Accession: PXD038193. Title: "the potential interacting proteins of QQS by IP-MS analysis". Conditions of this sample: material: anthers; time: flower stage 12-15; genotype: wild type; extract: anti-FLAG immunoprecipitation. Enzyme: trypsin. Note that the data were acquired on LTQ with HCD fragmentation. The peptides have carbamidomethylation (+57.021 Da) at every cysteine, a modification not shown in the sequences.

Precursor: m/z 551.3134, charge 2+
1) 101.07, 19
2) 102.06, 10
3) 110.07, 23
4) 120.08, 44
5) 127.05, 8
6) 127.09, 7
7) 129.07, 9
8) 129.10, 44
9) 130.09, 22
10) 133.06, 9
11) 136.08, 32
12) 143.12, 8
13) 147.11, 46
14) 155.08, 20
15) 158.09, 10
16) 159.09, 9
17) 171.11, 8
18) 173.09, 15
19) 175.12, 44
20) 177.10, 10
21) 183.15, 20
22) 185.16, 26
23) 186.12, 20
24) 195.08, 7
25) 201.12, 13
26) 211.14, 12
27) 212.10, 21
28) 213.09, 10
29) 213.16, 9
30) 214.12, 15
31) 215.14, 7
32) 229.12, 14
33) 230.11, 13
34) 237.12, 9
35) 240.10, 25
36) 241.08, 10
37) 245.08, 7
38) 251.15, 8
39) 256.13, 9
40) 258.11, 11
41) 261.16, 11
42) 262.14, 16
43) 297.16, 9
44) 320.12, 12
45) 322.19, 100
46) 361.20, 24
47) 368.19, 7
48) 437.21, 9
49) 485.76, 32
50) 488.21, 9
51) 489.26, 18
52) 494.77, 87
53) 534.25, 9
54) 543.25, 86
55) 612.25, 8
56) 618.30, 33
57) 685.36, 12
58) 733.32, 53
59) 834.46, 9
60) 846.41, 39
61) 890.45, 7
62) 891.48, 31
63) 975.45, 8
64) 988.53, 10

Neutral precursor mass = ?
Mass (neutral) 1100.612 Da, computed as (m/z − 1.00728) × 2.

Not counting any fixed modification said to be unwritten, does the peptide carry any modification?
No.

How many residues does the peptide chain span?
Peptide length = 11 residues.

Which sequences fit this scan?
LPGTSTAIVDK (confidence 0.99)

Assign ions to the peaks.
{"y1": 147.11, "y2": 262.14, "y8": 834.46, "y9": 891.48, "y10": 988.53, "y10^2": 494.77, "b2": 211.14, "y1-18": 129.10, "y1-17": 130.09, "y10-18^2": 485.76, "a2": 183.15, "int. PGT": 256.13}
Likely interfering peptide: QEIDEQWR, 2+, precursor 552.26. Ions: y1 175.12, b2 258.11, y3 489.26, y4 618.30, y6 846.41, y7 975.45